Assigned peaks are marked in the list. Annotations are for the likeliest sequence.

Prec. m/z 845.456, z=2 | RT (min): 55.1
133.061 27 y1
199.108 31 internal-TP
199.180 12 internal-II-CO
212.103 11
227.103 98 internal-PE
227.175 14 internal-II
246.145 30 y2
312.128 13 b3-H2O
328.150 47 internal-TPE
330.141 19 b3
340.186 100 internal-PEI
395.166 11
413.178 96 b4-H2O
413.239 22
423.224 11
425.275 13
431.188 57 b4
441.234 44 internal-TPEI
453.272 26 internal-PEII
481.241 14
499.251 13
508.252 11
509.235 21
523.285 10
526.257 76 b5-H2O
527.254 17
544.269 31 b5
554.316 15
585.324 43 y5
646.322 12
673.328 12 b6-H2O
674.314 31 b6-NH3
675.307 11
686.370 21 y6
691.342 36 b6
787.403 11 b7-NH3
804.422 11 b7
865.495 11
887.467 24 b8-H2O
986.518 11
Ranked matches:
1) [+57.0215]-GSQTLFLTVTPEIIN (0.70)

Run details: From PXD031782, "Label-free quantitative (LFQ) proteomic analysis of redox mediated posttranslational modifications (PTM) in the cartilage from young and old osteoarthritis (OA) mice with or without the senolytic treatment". Sample source (organism): Mus musculus. The study asks whether intra-articular senolytic treatment (UBX0101, a p53/MDM2 interaction inhibitor) changes oxidative post-translational modifications (advanced glycation and lipoxidation end products) and protein abundance in knee joint cartilage of young and aged mice with surgically induced osteoarthritis. Young (10 week) and aged (19 month) male mice received anterior cruciate ligament transection and then vehicle or UBX0101 injections, and cartilage proteins were analysed by label-free proteomics. The sample: strain: C57BL/6; material: knee joint cartilage; health: osteoarthritis (anterior cruciate ligament transection). Digested with trypsin. Run on Q Exactive HF.